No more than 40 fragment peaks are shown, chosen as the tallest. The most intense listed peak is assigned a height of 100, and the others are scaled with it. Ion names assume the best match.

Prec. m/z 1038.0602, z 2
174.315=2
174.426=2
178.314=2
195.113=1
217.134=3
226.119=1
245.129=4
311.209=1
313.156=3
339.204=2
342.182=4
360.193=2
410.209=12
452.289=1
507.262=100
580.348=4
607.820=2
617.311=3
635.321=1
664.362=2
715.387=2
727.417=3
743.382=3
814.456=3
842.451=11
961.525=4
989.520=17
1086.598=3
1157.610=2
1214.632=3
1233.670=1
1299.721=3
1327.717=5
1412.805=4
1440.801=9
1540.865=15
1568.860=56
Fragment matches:
| m/z | ion |
|---|---|
| 313.156 | y2 |
| 410.209 | y3 |
| 507.262 | y4 |
| 635.321 | y5 |
| 1086.598 | y10 |
| 1233.670 | y11 |
| 743.382 | b7 |
| 842.451 | b8 |
| 989.520 | b9 |
| 1157.610 | b11 |
| 1214.632 | b12 |
| 607.820 | b12 2+ |
| 1327.717 | b13 |
| 664.362 | b13 2+ |
| 1440.801 | b14 |
| 1568.860 | b15 |
| 715.387 | a7 |
| 814.456 | a8 |
| 961.525 | a9 |
| 1299.721 | a13 |
| 1412.805 | a14 |
| 1540.865 | a15 |
| 195.113 | internal PP |
| 217.134 | internal FP-CO |
| 226.119 | internal QP |
| 245.129 | internal FP |
| 339.204 | internal LQP |
| 342.182 | internal PPF |
| 452.289 | internal ILQP |
| 580.348 | internal PAGILQ |
Peptide matches:
* SSGRNQIVFPAGILQPPFF | almost certain
Mods: none
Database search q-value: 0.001
Source protein: Neprilysin (MME, P08473)
Residues: 547-565
Precursor neutral mass: 2074.106 Da

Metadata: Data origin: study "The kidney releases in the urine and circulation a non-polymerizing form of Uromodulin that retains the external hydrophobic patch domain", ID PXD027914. Sample: Homo sapiens. Experimental condition: method: Orbitrap Fusion Lumos, chymotrypsin digest, EThcD. Proteins were subjected to digestion with chymotrypsin. MS/MS fragmentation: HCD.